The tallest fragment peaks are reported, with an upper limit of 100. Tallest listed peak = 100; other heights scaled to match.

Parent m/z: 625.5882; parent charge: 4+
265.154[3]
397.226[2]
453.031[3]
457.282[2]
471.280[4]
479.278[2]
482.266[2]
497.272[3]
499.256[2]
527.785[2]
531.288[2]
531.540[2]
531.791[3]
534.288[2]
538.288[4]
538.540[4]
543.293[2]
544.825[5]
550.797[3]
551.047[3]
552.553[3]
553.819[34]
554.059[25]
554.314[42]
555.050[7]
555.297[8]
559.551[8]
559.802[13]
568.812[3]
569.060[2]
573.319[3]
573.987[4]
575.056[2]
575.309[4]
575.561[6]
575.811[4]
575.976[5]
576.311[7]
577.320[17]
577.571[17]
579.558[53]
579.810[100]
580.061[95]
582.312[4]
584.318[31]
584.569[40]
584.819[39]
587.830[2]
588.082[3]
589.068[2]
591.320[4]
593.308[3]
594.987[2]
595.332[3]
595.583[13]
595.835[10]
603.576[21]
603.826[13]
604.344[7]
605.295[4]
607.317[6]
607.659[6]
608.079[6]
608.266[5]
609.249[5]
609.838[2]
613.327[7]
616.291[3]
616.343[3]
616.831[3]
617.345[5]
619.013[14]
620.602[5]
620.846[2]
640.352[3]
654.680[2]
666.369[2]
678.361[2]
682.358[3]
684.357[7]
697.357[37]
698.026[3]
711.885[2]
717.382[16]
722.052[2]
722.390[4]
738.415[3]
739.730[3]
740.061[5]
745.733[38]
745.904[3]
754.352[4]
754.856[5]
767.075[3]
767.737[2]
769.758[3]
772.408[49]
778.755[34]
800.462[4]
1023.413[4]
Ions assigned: y23^4+i at 579.810; y23^4+2i at 580.061; y23^4 at 579.558; y23^3 at 772.408; b23^3 at 745.733; b14^2 at 697.357; b24^3 at 778.755; y11^2 at 553.819; y22^4 at 555.297; y22^3 at 740.061; b12-H2O^2 at 582.312; b22^3+i at 722.390; b12^2 at 591.320; internal-PKEAA at 497.272; y15^2 at 745.904; y2 at 265.154; b19^3 at 640.352; b22^3 at 722.052
Possible identities:
1. AIPKEAARGDTAPDAKRGLGTSAVF	more likely than not
Measured neutral mass: 2498.324 Da

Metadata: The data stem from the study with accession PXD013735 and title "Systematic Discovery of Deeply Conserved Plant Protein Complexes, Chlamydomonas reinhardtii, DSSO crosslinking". The sample is from Chlamydomonas reinhardtii. Sample details: run type: fraction series; strain: UTEX 90; material: whole-cell native extract; treatment: DSSO crosslinking (0.5 mM, 1 hour); extract: size exclusion chromatography fraction of native extract; fraction: SEC fraction 14. Digestion of the proteins employed chymotrypsin. MS instrument: Orbitrap Fusion Lumos | fragmentation: CID.